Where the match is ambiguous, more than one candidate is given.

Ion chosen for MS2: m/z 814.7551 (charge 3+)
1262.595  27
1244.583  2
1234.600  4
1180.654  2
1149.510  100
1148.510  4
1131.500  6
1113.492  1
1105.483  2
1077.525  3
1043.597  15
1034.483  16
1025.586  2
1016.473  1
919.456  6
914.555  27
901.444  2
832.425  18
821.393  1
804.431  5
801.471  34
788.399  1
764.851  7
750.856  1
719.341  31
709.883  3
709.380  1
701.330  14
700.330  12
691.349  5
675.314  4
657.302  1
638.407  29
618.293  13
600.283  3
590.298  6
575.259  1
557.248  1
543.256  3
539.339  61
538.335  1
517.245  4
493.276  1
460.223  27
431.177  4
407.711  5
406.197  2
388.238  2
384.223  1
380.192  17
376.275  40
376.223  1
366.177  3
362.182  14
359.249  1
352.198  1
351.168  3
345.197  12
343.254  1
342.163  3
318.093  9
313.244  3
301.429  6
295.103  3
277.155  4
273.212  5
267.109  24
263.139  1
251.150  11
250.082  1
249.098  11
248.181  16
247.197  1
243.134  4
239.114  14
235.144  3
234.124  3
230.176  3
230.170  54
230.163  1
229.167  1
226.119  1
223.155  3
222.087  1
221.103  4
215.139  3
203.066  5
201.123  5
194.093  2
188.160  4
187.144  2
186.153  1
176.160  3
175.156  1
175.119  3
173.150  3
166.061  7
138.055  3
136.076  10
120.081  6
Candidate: (+229.16)-DDGTTLSDDIHELYVYK(+229.16) - 0.99
PTMs: a TMT 6/10/11-plex tag on the N-terminus and a TMT 6/10/11-plex tag on K17
Chemical formula: C103[13C]8H170N22[15N]2O37
Share of listed intensity explained: 85%
Bonds covered: 16 of 16
Source protein: Dedicator of cytokinesis protein 3 (Dock3, Q8CIQ7)
Location: 533-549
Neutral mass: 2441.243 Da
Residues whose order the peaks leave open: none
Peak identities:
136.076,imm(Y)
187.144,TL-CO internal
201.123,LS internal
203.066,SD internal
215.139,TL internal
223.155,IH-CO internal
230.170,whole tag
235.144,YV-CO internal
239.114,HE-CO internal
243.134,EL internal
249.098,HE-H2O internal
251.150,IH internal
263.139,YV internal
267.109,HE internal
277.155,LY internal
318.093,SDD internal
345.197,b1
359.249,y1-NH3
362.182,IHE-H2O internal
366.177,DIH internal
376.223,LYV internal
376.275,y1
380.192,IHE internal
406.197,ELY internal
431.177,LSDD internal
460.223,b2
493.276,IHEL internal
517.245,b3
539.339,y2
543.256,HELY internal
590.298,a4
600.283,b4-H2O
618.293,b4
638.407,y3
691.349,a5
700.330,b11^2
701.330,b5-H2O
719.341,b5
764.851,b12^2
801.471,y4
804.431,a6
821.393,b13^2
832.425,b6
901.444,b7-H2O
914.555,y5
919.456,b7
1016.473,b8-H2O
1025.586,y6-H2O
1034.483,b8
1043.597,y6
1131.500,b9-H2O
1149.510,b9
1180.654,y7
1234.600,a10
1244.583,b10-H2O
1262.595,b10

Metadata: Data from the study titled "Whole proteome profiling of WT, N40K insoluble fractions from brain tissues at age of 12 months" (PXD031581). This one is from Mus musculus. The sample: run type: fraction series; material: hippocampus; time: 12 months of age; extract: RIPA-insoluble fraction (8 M urea, 2% SDS); tmt mix: wild type and N40K transgenic; fraction: 29. Digestion enzyme: trypsin. Recorded with HCD fragmentation (instrument: Q Exactive HF).